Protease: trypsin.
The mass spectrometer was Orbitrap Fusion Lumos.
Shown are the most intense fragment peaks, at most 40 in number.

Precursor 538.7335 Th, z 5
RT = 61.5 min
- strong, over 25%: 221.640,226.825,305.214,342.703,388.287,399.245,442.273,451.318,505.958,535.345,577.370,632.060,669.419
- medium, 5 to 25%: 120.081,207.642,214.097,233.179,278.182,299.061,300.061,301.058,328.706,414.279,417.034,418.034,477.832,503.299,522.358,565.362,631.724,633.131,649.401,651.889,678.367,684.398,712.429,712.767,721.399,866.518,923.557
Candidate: [TMTpro]-HLELYK[TMTpro]DIDK[TMTpro]AK[TMTpro], 99%
PTMs: a TMTpro tag on the N-terminus, a TMTpro tag on K6, a TMTpro tag on K10 and a TMTpro tag on K12; Monoisotopic mass: 2688.6321 Da; Error: -0.4 ppm; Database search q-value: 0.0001; Measured neutral mass: 2688.631 Da; Order taken from the database: none
Explained peaks: y1 +K[TMTpro] = 451.318 | y2 +A = 522.358 | y3²⁺ +K[TMTpro] = 477.832 | y4²⁺ +D = 535.345 | y6²⁺ +DI = 649.401 | y7³⁺ +K[TMTpro] = 577.370 | y8³⁺ +Y = 631.724 | y9³⁺ +L = 669.419 | y10³⁺ +E = 712.429 | b1 +[TMTpro]-H = 442.273 | b1²⁺ = 221.640 | b2²⁺ +L = 278.182 | b3 +E = 684.398 | b3²⁺ = 342.703 | b4²⁺ +L = 399.245 | b7³⁺ +YK[TMTpro]D = 503.299 | a1 = 414.279 | whole tag = 305.214 | y8³⁺ iso1 = 632.060 | y10³⁺ iso1 = 712.767